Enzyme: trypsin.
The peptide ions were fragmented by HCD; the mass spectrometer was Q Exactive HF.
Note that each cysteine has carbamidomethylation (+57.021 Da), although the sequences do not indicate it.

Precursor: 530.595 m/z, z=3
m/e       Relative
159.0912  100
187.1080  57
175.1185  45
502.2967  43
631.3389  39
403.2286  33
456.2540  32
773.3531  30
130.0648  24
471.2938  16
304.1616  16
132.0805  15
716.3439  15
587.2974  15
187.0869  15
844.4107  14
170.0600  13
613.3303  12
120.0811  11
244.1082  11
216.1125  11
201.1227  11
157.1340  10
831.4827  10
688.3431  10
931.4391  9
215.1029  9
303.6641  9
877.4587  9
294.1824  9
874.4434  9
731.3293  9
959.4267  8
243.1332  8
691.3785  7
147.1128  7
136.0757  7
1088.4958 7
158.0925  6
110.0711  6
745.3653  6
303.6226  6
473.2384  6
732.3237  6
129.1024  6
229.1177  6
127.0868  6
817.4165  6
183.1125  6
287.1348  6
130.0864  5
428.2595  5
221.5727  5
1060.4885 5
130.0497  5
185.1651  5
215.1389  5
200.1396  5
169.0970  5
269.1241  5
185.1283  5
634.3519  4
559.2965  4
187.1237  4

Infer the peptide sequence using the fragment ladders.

The uncharged mass of the precursor at m/z 530.595 (3+) is 1588.763 Da.

The y series goes from the C-terminus, and its starting value is water plus a proton (19.018):
y1 175.1185: +156.1007 = R
y2 304.1616: +129.0431 = E
y3 403.2286: +99.0670 = V
y4 502.2967: +99.0681 = V
y5 631.3389: +129.0422 = E
y6 817.4165: +186.0776 = W
y7 874.4434: +57.0269 = G
End of the y ladder to MH+: 715.33 = a gap (residues unknown)

b ions: N-terminus first, starting mass one proton (1.007):
b(n) 456.2540: +455.2467 = a gap (residues unknown)
b(n) 587.2974: +131.0434 = M
b(n) 716.3439: +129.0465 = E
b(n) 773.3531: +57.0092 = G
b(n) 959.4267: +186.0736 = W

What the steps support is [455.2467]MEGWEVVER; they leave the rest open.

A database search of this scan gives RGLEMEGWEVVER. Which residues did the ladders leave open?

455.2467: RGLE, 455.249 by calculation
Peptide mass: 1588.767 Da (calculated).

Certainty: confident, 99%
Assignments:
mz,ion
159.0912,immonium W
175.1185,y1+
502.2967,y4+
631.3389,y5+
403.2286,y3+
456.2540,b4+
773.3531,b7+
304.1616,y2+
716.3439,b6+
587.2974,b5+
613.3303,y5-H2O+
244.1082,internal-GW
216.1125,internal-GW-CO
201.1227,internal-EV-CO
688.3431,a6+
931.4391,a8+
874.4434,y7+
959.4267,b8+
243.1332,internal-LE
1088.4958,b9+
158.0925,y1-NH3+
745.3653,a7+
229.1177,internal-EV
817.4165,y6+
287.1348,y2-NH3+
428.2595,a4+
1060.4885,a9+
215.1389,internal-LE-CO
559.2965,a5+